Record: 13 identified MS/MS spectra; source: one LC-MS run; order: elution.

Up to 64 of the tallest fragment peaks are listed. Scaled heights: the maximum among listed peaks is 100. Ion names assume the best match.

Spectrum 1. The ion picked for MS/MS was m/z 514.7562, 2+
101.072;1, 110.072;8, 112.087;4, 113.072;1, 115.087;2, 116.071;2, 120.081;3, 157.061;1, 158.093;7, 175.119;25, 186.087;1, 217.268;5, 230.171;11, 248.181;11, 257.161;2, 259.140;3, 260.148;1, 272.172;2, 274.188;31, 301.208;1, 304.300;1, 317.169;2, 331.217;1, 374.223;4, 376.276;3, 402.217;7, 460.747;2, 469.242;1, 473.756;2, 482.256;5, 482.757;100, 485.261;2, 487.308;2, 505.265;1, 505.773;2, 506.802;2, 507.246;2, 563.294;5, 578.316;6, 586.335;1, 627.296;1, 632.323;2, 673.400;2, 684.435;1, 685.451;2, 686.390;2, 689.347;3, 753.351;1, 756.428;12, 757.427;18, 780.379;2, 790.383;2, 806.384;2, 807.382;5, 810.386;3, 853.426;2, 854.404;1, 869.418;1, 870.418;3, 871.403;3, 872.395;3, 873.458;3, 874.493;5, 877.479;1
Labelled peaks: 482.757 [precursor-CH4SO^2], 175.119 [y1], 230.171 [intact tag], 402.217 [b2], 158.093 [y1-NH3], 563.294 [y5-CH4SO], 112.087 [imm(R-NH3)], 374.223 [a2], 259.140 [y2-NH3], 689.347 [b5-CH4SO], 120.081 [imm(F)], 485.261 [b3-CH4SO], 627.296 [y5], 854.404 [b6], 753.351 [b5]
Sequence: (tmt)-GDM(ox)FGTR
Est. probability: 0.90
Calculated mass: 1027.4960 Da
Order not shown by the fragments: G1-D2, M3-G5

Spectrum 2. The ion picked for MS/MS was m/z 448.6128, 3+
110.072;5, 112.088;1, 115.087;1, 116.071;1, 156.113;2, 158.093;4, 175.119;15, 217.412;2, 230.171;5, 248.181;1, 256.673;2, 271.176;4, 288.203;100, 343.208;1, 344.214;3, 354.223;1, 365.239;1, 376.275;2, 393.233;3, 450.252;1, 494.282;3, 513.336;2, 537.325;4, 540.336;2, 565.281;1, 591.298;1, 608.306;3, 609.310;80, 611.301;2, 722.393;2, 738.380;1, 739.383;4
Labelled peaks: 230.171 [intact tag], 110.072 [imm(H)], 344.214 [b1], 376.275 [y1], 540.336 [b3], 513.336 [y2], 354.223 [y4^2]
Sequence: (tmt)-NPVPPPHK(tmt)
Est. probability: 0.90
Calculated mass: 1342.8127 Da
Order not shown by the fragments: P2-V3

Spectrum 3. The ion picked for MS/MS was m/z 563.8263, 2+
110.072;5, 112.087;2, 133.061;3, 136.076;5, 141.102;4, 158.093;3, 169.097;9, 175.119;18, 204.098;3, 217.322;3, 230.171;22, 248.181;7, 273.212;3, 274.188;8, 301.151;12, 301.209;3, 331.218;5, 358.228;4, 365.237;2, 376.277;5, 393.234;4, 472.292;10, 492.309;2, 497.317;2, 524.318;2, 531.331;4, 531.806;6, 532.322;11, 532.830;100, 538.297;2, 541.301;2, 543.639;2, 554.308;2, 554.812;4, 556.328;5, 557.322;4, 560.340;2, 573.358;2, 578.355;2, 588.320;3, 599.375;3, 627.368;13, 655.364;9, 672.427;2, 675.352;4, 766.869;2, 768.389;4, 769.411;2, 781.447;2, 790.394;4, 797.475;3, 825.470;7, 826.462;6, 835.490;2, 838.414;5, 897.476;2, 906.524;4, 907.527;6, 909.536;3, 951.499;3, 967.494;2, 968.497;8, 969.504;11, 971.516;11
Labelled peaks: 230.171 [intact tag], 175.119 [y1], 627.368 [a5], 472.292 [y4], 655.364 [b5], 358.228 [b2], 554.812 [precursor-H2O^2], 158.093 [y1-NH3], 301.209 [b1], 273.212 [a1], 769.411 [y7], 112.087 [imm(R-NH3)]
Sequence: (tmt)-AGPAEPLSR
Est. probability: 0.90
Calculated mass: 1125.6345 Da
Protein: Microtubule crosslinking factor 1 (Mtcl1, A0A8I6AVZ7)
Position in protein: 132-140
Order not shown by the fragments: P3-E5, P6-S8

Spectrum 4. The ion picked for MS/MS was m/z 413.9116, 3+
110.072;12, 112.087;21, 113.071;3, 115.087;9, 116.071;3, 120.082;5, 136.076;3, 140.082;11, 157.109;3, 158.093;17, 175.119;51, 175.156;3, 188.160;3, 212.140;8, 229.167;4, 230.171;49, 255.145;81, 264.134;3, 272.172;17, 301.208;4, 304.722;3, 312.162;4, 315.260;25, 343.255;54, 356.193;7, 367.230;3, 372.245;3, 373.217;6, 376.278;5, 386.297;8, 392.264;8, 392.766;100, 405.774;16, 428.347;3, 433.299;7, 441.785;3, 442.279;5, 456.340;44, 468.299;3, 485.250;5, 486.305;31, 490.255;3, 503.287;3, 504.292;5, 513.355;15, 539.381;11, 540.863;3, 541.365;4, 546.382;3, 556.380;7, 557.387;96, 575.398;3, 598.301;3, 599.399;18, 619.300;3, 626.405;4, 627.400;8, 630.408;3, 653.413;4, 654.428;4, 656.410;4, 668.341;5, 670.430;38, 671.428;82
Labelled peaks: 175.119 [y1], 230.171 [intact tag], 112.087 [imm(R-NH3)], 158.093 [y1-NH3], 110.072 [imm(H)], 356.193 [b4^2], 264.134 [b2^2], 367.230 [b1], 157.109 [y1-H2O], 598.301 [b3]
Sequence: (tmt)-HC(cam)ALLLQR
Est. probability: 0.90
Calculated mass: 1238.7121 Da
Order not shown by the fragments: L5-Q7

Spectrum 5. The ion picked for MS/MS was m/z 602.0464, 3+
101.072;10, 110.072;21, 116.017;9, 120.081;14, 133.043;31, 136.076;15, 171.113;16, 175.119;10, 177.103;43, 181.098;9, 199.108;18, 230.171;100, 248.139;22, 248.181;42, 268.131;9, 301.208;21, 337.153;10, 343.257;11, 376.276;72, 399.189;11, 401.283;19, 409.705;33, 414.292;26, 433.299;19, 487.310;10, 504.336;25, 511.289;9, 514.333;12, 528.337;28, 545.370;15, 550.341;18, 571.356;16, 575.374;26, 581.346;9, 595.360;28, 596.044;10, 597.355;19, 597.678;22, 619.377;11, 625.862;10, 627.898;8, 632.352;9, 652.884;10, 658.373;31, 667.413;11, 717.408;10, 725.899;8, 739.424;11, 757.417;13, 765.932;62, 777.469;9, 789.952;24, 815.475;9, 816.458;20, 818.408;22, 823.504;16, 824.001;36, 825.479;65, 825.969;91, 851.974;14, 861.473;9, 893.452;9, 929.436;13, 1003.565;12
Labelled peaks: 230.171 [intact tag], 376.276 [y1], 401.283 [b3^2], 550.341 [y3], 571.356 [b6^2], 1003.565 [y7], 514.333 [b5^2], 619.377 [b7-NH3^2], 596.044 [precursor-H2O^3], 777.469 [y5], 627.898 [b7^2]
Sequence: (tmt)-TK(tmt)LPENLSSK(tmt)
Est. probability: 0.90
Calculated mass: 1803.1074 Da
Protein: N-acetylglucosamine-1-phosphotransferase subunits alpha/beta (Gnptab, D3ZKE0)
Position in protein: 245-254
Order not shown by the fragments: T1-L3, P4-E5

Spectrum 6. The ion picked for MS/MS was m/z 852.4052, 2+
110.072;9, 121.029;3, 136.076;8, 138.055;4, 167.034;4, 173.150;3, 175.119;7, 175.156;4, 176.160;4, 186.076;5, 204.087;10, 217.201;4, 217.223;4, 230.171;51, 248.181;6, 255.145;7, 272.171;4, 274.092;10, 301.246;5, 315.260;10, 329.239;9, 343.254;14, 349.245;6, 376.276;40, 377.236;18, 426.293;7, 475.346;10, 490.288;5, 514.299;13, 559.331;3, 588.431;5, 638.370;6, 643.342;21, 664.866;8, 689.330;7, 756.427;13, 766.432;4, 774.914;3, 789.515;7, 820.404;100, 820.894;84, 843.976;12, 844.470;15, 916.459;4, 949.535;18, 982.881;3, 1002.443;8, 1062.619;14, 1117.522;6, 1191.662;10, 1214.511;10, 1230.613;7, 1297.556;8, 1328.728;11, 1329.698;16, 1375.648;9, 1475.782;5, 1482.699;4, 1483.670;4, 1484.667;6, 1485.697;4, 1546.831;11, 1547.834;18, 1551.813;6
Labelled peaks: 820.404 [precursor-CH4SO^2], 230.171 [intact tag], 343.254 [b1], 1214.511 [y10], 315.260 [a1], 136.076 [imm(Y)], 1002.443 [y8], 1297.556 [y11-CH4SO], 255.145 [y2-NH3], 426.293 [b2-CH4SO], 175.119 [y1], 638.370 [b4-CH4SO], 490.288 [b2], 272.171 [y2]
Sequence: (tmt)-LM(ox)PDEGSMYYPR
Est. probability: 0.90
Calculated mass: 1702.7898 Da
Protein: Ganglioside-induced differentiation-associated protein 1 (Gdap1, D4A5X7)
Position in protein: 173-184
Order not shown by the fragments: P3-D4, E5-Y10

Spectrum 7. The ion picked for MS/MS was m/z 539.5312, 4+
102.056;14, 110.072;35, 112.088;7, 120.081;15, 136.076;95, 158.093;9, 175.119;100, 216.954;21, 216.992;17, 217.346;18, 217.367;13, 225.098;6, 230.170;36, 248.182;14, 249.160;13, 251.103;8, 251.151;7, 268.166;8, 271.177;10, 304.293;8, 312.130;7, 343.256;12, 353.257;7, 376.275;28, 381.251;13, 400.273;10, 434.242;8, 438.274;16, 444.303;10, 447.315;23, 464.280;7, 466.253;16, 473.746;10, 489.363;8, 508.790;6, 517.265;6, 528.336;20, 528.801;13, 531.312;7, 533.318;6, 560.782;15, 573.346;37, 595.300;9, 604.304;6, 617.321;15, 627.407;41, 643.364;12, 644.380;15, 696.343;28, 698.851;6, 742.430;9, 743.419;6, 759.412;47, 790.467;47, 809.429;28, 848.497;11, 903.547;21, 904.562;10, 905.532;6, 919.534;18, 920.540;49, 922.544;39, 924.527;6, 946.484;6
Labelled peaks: 175.119 [y1], 136.076 [imm(Y)], 759.412 [b5], 573.346 [b3], 230.170 [intact tag], 110.072 [imm(H)], 696.343 [y6], 809.429 [y7], 466.253 [y4], 560.782 [y10^2], 644.380 [b4], 617.321 [y11^2], 102.056 [imm(E)], 343.256 [b1], 444.303 [b2], 473.746 [y8^2], 595.300 [y5], 158.093 [y1-NH3], 112.088 [imm(R-NH3)], 251.151 [internal HL], 312.130 [internal SSH], 225.098 [internal SH], 946.484 [y8], 517.265 [y9^2], 698.851 [y12^2]
Sequence: (tmt)-LTEADYLSSHLTEGPHR
Est. probability: 0.99
Calculated mass: 2154.0908 Da
Order not shown by the fragments: G14-H16

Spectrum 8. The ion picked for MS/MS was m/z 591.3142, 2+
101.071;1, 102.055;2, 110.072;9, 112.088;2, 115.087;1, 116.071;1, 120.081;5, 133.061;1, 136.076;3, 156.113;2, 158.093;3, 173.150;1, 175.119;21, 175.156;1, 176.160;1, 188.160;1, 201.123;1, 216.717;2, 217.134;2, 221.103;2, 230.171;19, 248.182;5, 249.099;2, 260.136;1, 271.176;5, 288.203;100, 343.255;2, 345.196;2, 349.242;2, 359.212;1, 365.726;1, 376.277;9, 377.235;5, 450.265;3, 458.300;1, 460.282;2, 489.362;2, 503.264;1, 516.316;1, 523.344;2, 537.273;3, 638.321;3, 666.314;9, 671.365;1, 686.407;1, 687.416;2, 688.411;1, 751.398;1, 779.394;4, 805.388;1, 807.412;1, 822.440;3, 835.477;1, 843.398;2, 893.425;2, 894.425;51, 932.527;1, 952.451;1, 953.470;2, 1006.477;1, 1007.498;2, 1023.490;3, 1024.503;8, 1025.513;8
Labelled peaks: 288.203 [y2], 894.425 [b5], 175.119 [y1], 230.171 [intact tag], 666.314 [b3], 120.081 [imm(F)], 271.176 [y2-NH3], 377.235 [b1], 779.394 [b4], 158.093 [y1-NH3], 537.273 [b2], 638.321 [a3], 102.055 [imm(E)], 349.242 [a1], 112.088 [imm(R-NH3)], 1007.498 [b6], 805.388 [y6], 516.316 [y4], 751.398 [a4]
Sequence: (tmt)-FC(cam)EIDIR
Est. probability: 0.95
Calculated mass: 1180.6113 Da
Protein: Protein delta homolog 1 (Dlk1, O70534)
Position in protein: 84-90
Order not shown by the fragments: none

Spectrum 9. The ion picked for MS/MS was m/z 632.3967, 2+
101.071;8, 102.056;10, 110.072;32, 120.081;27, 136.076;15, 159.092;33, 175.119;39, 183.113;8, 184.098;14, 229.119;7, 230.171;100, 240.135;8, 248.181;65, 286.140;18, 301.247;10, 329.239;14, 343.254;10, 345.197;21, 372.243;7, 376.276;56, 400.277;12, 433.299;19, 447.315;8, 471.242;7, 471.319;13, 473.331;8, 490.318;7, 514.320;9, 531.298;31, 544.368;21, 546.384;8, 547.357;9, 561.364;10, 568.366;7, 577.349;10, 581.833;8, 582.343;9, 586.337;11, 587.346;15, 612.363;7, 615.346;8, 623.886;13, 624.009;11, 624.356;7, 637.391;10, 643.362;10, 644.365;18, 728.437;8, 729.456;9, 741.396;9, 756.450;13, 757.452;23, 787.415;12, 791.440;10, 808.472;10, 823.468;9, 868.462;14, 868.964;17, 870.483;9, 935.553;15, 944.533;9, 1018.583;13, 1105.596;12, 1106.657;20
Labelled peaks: 230.171 [intact tag], 376.276 [y1], 120.081 [imm(F)], 433.299 [y2], 756.450 [b6-H2O], 623.886 [precursor-NH3^2], 637.391 [y4], 514.320 [b4], 490.318 [y3], 372.243 [b2]
Sequence: (tmt)-AAAALFGGK(tmt)
Est. probability: 0.99
Calculated mass: 1262.7753 Da
Protein: Serine/threonine-protein kinase PLK2 (Plk2, Q9R012)
Position in protein: 364-372
Order not shown by the fragments: A1-A2

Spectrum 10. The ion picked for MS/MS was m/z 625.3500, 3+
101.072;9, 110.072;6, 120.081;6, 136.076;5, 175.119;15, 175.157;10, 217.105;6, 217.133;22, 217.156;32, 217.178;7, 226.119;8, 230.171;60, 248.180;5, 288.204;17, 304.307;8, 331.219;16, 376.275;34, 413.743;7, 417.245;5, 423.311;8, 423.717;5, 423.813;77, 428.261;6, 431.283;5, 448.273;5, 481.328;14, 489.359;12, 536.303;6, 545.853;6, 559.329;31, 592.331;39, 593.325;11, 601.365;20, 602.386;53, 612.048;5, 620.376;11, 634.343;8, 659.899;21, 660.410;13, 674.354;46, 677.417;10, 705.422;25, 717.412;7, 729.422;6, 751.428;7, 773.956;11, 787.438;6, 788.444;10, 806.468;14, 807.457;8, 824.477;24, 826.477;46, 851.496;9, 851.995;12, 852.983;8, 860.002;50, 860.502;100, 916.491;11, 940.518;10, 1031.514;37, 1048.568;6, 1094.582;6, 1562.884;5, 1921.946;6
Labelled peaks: 230.171 [intact tag], 826.477 [y7], 592.331 [b4], 705.422 [b5], 601.365 [y5], 288.204 [y2], 175.119 [y1], 806.468 [b6], 916.491 [b7-H2O], 677.417 [a5], 940.518 [y8], 788.444 [b6-H2O], 101.072 [imm(Q)], 413.743 [y7^2], 120.081 [imm(F)], 729.422 [y6], 1048.568 [b8], 448.273 [b2], 417.245 [y3]
Sequence: (tmt)-AFSGLTQNPQAIELR
Est. probability: 0.99
Calculated mass: 1873.0261 Da
Protein: Thrombospondin-4 (Thbs4, P49744)
Position in protein: 177-191
Order not shown by the fragments: A1-F2, S3-G4, A11-I12

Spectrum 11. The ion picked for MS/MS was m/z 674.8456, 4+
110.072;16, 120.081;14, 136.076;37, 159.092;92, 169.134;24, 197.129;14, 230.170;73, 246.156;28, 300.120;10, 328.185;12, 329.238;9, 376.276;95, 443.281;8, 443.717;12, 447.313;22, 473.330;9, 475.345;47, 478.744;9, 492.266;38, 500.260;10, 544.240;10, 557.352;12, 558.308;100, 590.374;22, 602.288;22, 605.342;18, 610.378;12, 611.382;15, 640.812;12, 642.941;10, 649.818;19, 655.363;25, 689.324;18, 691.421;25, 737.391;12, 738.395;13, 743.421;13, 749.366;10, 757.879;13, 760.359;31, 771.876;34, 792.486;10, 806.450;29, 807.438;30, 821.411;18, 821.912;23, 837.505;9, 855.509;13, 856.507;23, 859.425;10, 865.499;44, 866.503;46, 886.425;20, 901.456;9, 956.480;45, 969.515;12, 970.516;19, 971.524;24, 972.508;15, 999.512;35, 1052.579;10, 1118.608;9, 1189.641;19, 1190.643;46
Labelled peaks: 230.170 [intact tag], 956.480 [y10], 999.512 [b6], 771.876 [b11^2], 760.359 [y8], 246.156 [y2], 821.912 [b12^2 iso1], 602.288 [y6], 886.425 [b5], 649.818 [b9^2], 689.324 [y7], 821.411 [b12^2], 110.072 [imm(H)], 120.081 [imm(F)], 640.812 [b9-H2O^2], 443.717 [b5^2], 859.425 [y9], 300.120 [internal PDS], 544.240 [internal PDSPF], 500.260 [b6^2], 749.366 [b4], 478.744 [y10^2]
Sequence: (tmt)-FNEEHIPDSPFVVPVASPSGDAR
Est. probability: 0.99
Calculated mass: 2695.3445 Da
Protein: Filamin A (Flna, A0A8I5ZV49)
Position in protein: 2311-2333
Order not shown by the fragments: F1-E4, P7-S9, P10-F11, P18-D21, A22-R23
Likely interfering peptide: (tmt)-NVDPPIWYDTDVK(tmt), charge 3, m/z 674.03; its peaks: 376.276 [y1], 443.281 [b2], 475.345 [y2], 558.308 [b3], 590.374 [y3], 655.363 [b4], 691.421 [y4], 806.450 [y5], 865.499 [b6], 969.515 [y6]

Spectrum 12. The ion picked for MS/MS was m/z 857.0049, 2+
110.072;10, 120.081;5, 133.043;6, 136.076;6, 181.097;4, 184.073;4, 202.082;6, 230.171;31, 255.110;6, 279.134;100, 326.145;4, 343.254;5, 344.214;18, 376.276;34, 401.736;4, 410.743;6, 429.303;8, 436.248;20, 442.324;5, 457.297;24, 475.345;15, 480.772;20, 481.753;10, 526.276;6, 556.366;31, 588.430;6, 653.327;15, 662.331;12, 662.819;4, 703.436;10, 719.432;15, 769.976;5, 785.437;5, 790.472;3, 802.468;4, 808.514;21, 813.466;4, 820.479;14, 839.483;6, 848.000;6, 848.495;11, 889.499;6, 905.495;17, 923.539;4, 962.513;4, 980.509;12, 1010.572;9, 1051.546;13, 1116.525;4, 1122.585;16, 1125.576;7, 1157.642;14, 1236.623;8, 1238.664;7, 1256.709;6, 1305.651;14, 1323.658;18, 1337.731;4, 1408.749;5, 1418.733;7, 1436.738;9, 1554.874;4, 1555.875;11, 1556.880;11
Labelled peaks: 376.276 [y1], 556.366 [b3], 230.171 [intact tag], 457.297 [b2], 808.514 [y5], 344.214 [b1], 905.495 [b6], 475.345 [y2], 1157.642 [y8], 848.495 [precursor-NH3^2], 703.436 [b4], 1010.572 [y7], 429.303 [a2], 1125.576 [b8], 1238.664 [b9], 848.000 [precursor-H2O^2], 588.430 [y3], 1256.709 [y9], 136.076 [imm(Y)], 120.081 [imm(F)], 962.513 [b7], 1337.731 [b10], 923.539 [y6], 790.472 [b5]
Sequence: (tmt)-NLVFSDGYIVK(tmt)
Est. probability: 0.99
Calculated mass: 1711.9915 Da
Protein: Ribosomal protein S6 kinase alpha-1 (Rps6ka1, Q63531)
Position in protein: 411-421
Order not shown by the fragments: none

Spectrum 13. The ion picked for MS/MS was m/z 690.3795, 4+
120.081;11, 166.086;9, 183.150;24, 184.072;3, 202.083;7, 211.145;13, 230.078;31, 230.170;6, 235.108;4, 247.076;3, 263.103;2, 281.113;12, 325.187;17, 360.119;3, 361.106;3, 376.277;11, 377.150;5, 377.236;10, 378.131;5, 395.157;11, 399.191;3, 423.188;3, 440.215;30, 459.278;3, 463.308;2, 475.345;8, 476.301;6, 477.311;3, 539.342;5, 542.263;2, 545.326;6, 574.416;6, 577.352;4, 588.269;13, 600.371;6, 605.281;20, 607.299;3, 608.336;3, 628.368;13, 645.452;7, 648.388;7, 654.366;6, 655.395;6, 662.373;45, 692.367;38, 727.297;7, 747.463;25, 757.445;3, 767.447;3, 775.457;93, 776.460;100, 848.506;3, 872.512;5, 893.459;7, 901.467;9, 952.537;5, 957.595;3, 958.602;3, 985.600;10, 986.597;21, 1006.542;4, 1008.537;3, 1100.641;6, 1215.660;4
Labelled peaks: 376.277 [y1], 901.467 [b7], 648.388 [y4], 655.395 [b5], 230.170 [intact tag], 577.352 [y3], 1008.537 [y7], 459.278 [b3], 848.506 [y6], 463.308 [y2]
Sequence: (tmt)-SAAPVMDLLGLDAPVAC(cam)SIANSK(tmt)
Est. probability: 0.90
Calculated mass: 2757.4811 Da
Protein: Small ArfGAP2 (Smap2, A0A8J8XM71)
Position in protein: 191-213
Order not shown by the fragments: S1-A3, P4-V5, M6-D7, L8-A16, S18-I19
Likely interfering peptide: (tmt)-DSIFSNLIGQLDYK(tmt), charge 3, m/z 691.06; its peaks: 539.342 [y2], 654.366 [y3], 767.447 [y4], 893.459 [b6], 952.537 [y6], 1006.542 [b7]

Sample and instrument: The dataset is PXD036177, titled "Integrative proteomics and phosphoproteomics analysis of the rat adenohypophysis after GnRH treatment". The sample was prepared from Rattus norvegicus. The sample: material: adenohypophysis; multiplexed conditions: negative control and GnRH (gonadorelin) treated. Digestion protease: trypsin. Recorded with HCD fragmentation (instrument: Q Exactive HF).